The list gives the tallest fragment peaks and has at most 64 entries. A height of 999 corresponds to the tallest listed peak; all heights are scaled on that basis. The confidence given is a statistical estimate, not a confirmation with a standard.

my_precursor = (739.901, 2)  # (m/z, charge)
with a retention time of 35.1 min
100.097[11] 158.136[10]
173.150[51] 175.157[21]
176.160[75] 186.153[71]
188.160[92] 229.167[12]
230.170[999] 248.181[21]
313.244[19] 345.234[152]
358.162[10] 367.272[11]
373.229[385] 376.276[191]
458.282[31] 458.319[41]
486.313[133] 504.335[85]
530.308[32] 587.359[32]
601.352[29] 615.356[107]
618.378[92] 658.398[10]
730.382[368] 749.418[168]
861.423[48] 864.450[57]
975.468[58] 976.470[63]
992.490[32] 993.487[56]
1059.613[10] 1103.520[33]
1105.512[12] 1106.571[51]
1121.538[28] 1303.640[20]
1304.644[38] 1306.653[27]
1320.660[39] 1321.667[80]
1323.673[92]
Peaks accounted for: y1 = 376.276, y2 = 504.335, y3 = 618.378, y4 = 749.418, y5 = 864.450, y6 = 993.487, y7 = 1106.571, b1 = 373.229, b2 = 486.313, b3 = 615.356, b4 = 730.382, b5 = 861.423, b6 = 975.468, b7 = 1103.520, y3-NH3 = 601.352, y6-NH3 = 976.470, a1 = 345.234, a2 = 458.319, a3 = 587.359, int LED = 358.162, whole tag = 230.170
Shortlist:
1. (+229.16)-E(+14.02)LEDMNQK(+229.16)	fairly confident, 90%
Elemental formula: C57[13C]8H109N13[15N]2O21S
Calculated mass: 1477.7852 Da
Explained intensity: 79%
Backbone bonds with an ion: 7 of 7
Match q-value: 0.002
From protein: Troponin I, fast skeletal muscle (Tnni2, P13412)
Location: 92-99
Observed mass: 1477.787 Da
Residues the ladder does not order: none

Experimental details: Sample origin: Mus musculus. Cleavage enzyme: trypsin. The instrument was Q Exactive, and the fragmentation method was HCD.